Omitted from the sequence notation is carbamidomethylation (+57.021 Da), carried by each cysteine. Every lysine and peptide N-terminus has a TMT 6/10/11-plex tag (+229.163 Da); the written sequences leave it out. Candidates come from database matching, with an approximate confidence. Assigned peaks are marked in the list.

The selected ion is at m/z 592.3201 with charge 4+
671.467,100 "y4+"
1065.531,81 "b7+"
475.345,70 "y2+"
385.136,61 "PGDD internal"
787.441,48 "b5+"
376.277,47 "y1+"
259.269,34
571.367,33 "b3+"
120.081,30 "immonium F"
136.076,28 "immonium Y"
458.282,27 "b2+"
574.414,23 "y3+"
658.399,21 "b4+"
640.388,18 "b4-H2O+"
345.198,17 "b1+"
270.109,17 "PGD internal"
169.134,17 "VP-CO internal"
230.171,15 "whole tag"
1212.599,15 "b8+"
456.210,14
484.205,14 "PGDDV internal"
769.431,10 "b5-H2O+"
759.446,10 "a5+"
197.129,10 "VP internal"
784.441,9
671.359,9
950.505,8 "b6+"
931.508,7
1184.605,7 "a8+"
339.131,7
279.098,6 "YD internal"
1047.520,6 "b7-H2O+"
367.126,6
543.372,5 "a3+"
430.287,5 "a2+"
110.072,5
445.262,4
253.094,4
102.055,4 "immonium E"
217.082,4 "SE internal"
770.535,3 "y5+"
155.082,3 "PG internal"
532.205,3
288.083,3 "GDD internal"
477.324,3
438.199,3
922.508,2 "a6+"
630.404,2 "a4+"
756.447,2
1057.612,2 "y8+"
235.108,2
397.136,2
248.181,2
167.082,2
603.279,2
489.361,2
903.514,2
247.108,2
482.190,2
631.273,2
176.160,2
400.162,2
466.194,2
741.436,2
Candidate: DLLSEYDFPGDDVPVVK 99%
Modifications: only the fixed ones | Chemical formula: C103[13C]8H170N20[15N]2O34 | Monoisotopic mass: 2365.2459 Da | Backbone bonds with an ion: 14 of 16 | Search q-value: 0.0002 | Species: Bacillus subtilis | Residues whose order the peaks leave open: G10-D12

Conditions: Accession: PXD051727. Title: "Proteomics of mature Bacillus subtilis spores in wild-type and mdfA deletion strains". This one is from Bacillus subtilis PY79. Recorded for this sample: strain: PY79; material: mature spores; extract: high pH reversed-phase peptide fraction; fraction: 2. Cleavage enzyme: trypsin. The mass spectrometer was Orbitrap Fusion.